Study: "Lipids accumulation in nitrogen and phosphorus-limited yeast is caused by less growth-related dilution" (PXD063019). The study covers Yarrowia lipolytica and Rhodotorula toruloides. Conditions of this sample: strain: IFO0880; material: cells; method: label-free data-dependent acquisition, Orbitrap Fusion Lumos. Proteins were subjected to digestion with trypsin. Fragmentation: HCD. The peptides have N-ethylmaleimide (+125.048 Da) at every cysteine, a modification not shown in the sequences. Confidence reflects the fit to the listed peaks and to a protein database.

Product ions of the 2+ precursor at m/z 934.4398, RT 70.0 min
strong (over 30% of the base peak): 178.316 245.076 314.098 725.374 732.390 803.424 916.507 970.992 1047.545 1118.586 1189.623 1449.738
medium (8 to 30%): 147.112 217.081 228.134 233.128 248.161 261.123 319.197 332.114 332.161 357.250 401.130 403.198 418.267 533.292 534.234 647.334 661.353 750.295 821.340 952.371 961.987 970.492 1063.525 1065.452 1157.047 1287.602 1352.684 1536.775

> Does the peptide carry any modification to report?
Nope.

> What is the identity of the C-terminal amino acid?
K (lysine).

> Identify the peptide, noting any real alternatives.
DESSPYAAMLAAQDVATK
Certainty: 0.99

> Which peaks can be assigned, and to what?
{"y1": 147.112, "a2": 217.081, "PY-CO internal": 233.128, "b2": 245.076, "y2": 248.161, "PY internal": 261.123, "b3-H2O": 314.098, "y3": 319.197, "PYA internal": 332.161, "b4-H2O": 401.130, "PYAA internal": 403.198, "y4": 418.267, "y5": 533.292, "PYAAM internal": 534.234, "y6": 661.353, "y14²⁺": 725.374, "y7": 732.390, "b7": 750.295, "y8": 803.424, "b8": 821.340, "y9": 916.507, "b9": 952.371, "y10": 1047.545, "b10": 1065.452, "y11": 1118.586, "y12": 1189.623, "y13": 1352.684, "y14": 1449.738, "y15": 1536.775}

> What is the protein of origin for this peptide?
Ribosomal protein S11-domain containing protein (AAT19DRAFT_9265, A0A2T0AJK2, Rhodotorula toruloides), residues 100 to 117; the same sequence is also encoded elsewhere (other genes: 3).

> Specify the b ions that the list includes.
b2, b7, b8, b9 and b10.

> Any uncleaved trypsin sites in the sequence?
No, none.

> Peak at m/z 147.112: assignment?
m/z 147.112 is y1: the last residue (K), charge 1+.